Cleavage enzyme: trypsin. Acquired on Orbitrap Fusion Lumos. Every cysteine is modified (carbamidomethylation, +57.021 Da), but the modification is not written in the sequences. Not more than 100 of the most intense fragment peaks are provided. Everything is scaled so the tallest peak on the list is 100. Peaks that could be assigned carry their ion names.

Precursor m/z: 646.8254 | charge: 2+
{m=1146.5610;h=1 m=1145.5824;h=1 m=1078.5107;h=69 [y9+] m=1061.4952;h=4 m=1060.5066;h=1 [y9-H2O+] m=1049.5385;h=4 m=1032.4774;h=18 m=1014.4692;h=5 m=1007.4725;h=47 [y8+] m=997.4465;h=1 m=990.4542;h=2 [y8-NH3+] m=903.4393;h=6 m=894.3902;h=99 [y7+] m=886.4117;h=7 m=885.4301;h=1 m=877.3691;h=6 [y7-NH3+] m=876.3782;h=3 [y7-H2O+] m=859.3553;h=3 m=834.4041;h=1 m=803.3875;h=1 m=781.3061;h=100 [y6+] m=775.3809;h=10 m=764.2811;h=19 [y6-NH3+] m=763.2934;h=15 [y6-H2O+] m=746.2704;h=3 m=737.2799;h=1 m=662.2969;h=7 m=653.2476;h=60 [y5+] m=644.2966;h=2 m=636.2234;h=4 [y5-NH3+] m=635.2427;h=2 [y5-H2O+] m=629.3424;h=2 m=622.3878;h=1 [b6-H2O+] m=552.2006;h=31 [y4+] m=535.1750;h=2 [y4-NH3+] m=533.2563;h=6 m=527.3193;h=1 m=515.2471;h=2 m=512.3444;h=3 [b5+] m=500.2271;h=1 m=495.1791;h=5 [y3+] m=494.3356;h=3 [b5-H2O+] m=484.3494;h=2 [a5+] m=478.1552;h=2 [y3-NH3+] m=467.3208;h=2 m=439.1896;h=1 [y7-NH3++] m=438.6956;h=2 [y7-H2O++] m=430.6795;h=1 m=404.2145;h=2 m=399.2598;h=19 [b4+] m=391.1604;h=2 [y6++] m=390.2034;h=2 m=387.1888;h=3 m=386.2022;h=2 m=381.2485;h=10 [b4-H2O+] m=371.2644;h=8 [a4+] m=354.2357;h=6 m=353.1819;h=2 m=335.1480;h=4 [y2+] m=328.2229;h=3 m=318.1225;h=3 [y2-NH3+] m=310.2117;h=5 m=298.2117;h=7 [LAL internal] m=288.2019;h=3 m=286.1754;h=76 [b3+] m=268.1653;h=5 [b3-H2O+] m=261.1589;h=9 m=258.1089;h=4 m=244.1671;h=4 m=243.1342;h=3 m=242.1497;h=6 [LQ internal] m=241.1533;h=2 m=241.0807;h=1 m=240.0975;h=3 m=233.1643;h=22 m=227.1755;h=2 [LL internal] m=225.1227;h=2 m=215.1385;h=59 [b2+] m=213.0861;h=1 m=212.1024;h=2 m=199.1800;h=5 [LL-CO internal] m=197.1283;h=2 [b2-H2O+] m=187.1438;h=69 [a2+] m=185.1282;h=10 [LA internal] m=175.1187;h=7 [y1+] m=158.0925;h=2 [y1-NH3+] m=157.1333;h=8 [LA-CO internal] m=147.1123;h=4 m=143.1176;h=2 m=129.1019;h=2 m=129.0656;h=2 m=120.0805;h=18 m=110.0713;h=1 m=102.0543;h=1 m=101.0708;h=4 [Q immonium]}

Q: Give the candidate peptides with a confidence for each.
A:
1) TLALLQTGCCR, 99%

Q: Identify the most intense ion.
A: Ion: y6+. m/z: 781.3061. Corresponds to the last 6 residues (QTGCCR), charge 1+.

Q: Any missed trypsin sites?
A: It has none.

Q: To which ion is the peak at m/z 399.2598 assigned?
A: What appears at m/z 399.2598 is b4+, namely the first 4 residues (TLAL), charge 1+.

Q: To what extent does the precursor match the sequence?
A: The m/z should be 646.8261 in theory, so the error is -1.1 ppm.